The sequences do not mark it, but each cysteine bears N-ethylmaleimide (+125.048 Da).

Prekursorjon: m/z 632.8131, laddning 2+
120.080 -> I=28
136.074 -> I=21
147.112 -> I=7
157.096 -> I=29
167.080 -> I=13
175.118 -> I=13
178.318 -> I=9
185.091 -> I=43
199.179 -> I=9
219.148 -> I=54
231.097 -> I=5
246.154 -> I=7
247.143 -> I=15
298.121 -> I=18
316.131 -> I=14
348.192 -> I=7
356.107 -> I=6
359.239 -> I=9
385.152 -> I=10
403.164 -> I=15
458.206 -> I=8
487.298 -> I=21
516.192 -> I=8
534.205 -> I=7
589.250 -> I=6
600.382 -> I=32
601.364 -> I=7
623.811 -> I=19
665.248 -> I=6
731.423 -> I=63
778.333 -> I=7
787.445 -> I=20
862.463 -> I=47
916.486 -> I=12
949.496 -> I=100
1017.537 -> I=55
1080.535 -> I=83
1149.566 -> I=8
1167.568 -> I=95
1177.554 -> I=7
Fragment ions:
175.118: y1 +R
246.154: y2 +A
359.239: y3 +L
487.298: y4 +Q
600.382: y5 +L
731.423: y6 +M
862.463: y7 +M
949.496: y8 +S
1080.535: y9 +M
1167.568: y10 +S
185.091: b2 +PS
316.131: b3 +M
403.164: b4 +S
534.205: b5 +M
665.248: b6 +M
778.333: b7 +L
1149.566: y10-H2O
167.080: b2-H2O
298.121: b3-H2O
385.152: b4-H2O
516.192: b5-H2O
157.096: a2
623.811: precursor-H2O 2+
Peptide: PSMSMMLQLAR
Conf.: high
Molecular formula: C52H93N15O15S3; Monoisotopic mass: 1263.6138 Da; Error: -1.7 ppm; Share of listed intensity explained: 71%; Backbone bonds with an ion: 10 of 10; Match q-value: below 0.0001; Residues whose order the peaks leave open: none

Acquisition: The study covers Yarrowia lipolytica and Rhodotorula toruloides. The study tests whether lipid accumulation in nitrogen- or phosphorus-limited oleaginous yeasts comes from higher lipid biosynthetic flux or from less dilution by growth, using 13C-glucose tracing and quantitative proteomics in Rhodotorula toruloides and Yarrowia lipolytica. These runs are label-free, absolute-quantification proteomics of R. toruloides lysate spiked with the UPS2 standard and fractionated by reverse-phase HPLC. Sample conditions: strain: IFO0880; material: cells; method: label-free data-dependent acquisition, Orbitrap Fusion Lumos. Proteins were proteolysed with trypsin. For these spectra the fragmentation method was HCD.